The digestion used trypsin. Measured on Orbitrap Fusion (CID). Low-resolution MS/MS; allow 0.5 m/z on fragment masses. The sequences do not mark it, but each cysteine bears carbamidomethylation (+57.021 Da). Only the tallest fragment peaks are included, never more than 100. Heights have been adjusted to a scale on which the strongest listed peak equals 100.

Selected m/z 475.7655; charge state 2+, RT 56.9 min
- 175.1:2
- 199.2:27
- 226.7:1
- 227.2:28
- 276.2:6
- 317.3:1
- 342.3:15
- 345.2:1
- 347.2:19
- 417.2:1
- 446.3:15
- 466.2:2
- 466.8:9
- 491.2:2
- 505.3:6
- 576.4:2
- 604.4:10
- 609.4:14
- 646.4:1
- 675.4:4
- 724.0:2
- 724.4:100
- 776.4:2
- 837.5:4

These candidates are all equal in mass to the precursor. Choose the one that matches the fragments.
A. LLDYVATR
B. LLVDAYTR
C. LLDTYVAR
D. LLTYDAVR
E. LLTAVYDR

A, i.e. LLDYVATR. Matched b and y ions: 13 for A, 7 for B, 8 for C, 7 for D and 6 for E.

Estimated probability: 99%
Explained peaks:
m/z 724.4: y6
m/z 227.2: b2
m/z 199.2: a2
m/z 347.2: y3
m/z 446.3: y4
m/z 342.3: b3
m/z 609.4: y5
m/z 604.4: b5
m/z 466.8: precursor-H2O++
m/z 276.2: y2
m/z 505.3: b4
m/z 675.4: b6
m/z 837.5: y7
m/z 776.4: b7
m/z 175.1: y1